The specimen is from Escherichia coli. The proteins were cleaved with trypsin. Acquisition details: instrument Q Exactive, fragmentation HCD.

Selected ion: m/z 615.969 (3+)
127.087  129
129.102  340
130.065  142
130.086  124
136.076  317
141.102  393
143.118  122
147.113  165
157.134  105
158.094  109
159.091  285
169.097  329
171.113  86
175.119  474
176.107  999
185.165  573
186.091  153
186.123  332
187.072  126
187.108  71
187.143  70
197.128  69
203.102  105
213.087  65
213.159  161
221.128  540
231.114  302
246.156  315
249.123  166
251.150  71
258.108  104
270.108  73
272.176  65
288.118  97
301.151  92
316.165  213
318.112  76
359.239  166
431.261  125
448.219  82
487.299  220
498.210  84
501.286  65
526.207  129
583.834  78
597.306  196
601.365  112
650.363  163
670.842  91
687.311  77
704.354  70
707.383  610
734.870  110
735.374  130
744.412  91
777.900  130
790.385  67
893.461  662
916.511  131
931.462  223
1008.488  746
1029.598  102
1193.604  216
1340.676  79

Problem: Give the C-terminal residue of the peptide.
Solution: Arginine, written R.

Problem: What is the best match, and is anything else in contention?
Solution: FTEGAFK(+57.02)DWGYQLAR
Estimated probability: 90%
Competing matches: none

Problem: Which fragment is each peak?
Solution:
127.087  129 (?)
129.102  340 (?)
130.065  142 (?)
130.086  124 (?)
136.076  317 (Y immonium)
141.102  393 (?)
143.118  122 (?)
147.113  165 (?)
157.134  105 (?)
158.094  109 (y1-17)
159.091  285 (W immonium)
169.097  329 (?)
171.113  86 (?)
175.119  474 (y1)
176.107  999 (?)
185.165  573 (?)
186.091  153 (?)
186.123  332 (?)
187.072  126 (int EG)
187.108  71 (?)
187.143  70 (?)
197.128  69 (?)
203.102  105 (?)
213.087  65 (?)
213.159  161 (?)
221.128  540 (a2)
231.114  302 (b2-18)
246.156  315 (y2)
249.123  166 (b2)
251.150  71 (?)
258.108  104 (int EGA)
270.108  73 (int TEG-18)
272.176  65 (?)
288.118  97 (int TEG)
301.151  92 (int K(+57.02)D)
316.165  213 (?)
318.112  76 (?)
359.239  166 (y3)
431.261  125 (?)
448.219  82 (int FK(+57.02)D)
487.299  220 (y4)
498.210  84 (?)
501.286  65 (?)
526.207  129 (?)
583.834  78 (?)
597.306  196 (y9^2)
601.365  112 (?)
650.363  163 (y5)
670.842  91 (y10^2)
687.311  77 (?)
704.354  70 (?)
707.383  610 (y6)
734.870  110 (y12^2)
735.374  130 (y12^2 iso1)
744.412  91 (?)
777.900  130 (?)
790.385  67 (y13-18^2)
893.461  662 (y7)
916.511  131 (?)
931.462  223 (?)
1008.488  746 (y8)
1029.598  102 (?)
1193.604  216 (y9)
1340.676  79 (y10)

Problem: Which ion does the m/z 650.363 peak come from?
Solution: m/z 650.363 is y5: the last 5 residues (YQLAR), charge 1+.